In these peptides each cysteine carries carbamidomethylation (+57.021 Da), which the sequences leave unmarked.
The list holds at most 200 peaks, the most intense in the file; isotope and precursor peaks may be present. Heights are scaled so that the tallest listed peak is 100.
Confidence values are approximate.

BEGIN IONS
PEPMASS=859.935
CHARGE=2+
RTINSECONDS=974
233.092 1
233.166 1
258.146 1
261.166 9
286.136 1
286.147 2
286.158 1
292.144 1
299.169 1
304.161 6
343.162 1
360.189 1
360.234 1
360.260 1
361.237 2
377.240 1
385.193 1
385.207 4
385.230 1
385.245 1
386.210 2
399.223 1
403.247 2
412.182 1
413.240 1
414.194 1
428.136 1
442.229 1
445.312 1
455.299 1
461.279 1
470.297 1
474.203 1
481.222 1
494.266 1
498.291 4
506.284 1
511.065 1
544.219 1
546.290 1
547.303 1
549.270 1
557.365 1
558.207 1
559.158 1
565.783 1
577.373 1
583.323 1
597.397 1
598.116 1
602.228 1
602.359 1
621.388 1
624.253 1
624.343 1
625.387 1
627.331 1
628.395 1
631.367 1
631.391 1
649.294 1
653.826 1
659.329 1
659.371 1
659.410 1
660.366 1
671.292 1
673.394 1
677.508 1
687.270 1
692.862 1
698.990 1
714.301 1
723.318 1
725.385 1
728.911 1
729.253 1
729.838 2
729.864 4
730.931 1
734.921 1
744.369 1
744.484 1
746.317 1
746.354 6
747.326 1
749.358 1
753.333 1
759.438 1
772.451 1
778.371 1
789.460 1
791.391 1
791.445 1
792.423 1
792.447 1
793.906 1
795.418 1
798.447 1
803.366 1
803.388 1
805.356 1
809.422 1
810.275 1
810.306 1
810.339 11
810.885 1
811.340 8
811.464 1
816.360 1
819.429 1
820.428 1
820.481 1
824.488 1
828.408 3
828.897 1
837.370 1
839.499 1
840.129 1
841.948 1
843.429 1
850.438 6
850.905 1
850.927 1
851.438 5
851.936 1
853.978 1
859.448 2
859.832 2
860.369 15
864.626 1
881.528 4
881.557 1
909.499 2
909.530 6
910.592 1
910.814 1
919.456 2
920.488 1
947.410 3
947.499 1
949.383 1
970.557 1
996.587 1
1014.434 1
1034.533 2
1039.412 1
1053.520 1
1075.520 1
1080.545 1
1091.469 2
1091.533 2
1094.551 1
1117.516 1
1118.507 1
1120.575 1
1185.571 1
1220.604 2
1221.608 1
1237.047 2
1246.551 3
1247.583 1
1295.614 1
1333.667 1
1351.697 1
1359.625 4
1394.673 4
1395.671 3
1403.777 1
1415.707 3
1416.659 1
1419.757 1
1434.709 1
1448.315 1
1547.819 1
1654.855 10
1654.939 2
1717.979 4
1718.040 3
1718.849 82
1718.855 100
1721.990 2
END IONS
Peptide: IFVIEGLHPM[Oxidation]FDER 90%
Modified residues: oxidation on M10 | Formula: C79H119N19O22S | Calculated mass: 1717.8498 Da | Matched intensity: 36% | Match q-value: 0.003 | Protein match: Phosphoribulokinase (Os02g0698000, Q6Z8F4) | Position in protein: 173-186 | Protein's organism: Oryza sativa | Measured neutral mass: 1717.855 Da
Interpreted peaks:
mz,ion
304.161,y2
810.339,y6
947.410,y7
474.203,y7^2
1117.516,y9
1246.551,y10
1359.625,y11
729.864,y12^2
803.388,y13^2
360.234,b3
602.359,b5
659.371,b6
772.451,b7
909.530,b8
1415.707,b12
286.147,y2-18
649.294,y5-64
455.299,b4-18
1351.697,b12-64
233.166,a2
881.528,a8
850.927,p-18^2
1718.855,p
811.340,y6 13C

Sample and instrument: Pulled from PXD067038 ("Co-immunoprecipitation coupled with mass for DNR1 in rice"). Sample: Oryza sativa. Conditions of this sample: strain: Zhonghua 11; genotype: pAct::DNR1-Flag transgenic; treatment: anti-Flag co-immunoprecipitation of DNR1-Flag; extract: anti-Flag immunoprecipitate, gel band. Cleavage enzyme: trypsin. Fragment spectra were generated by CID and measured on autoflex.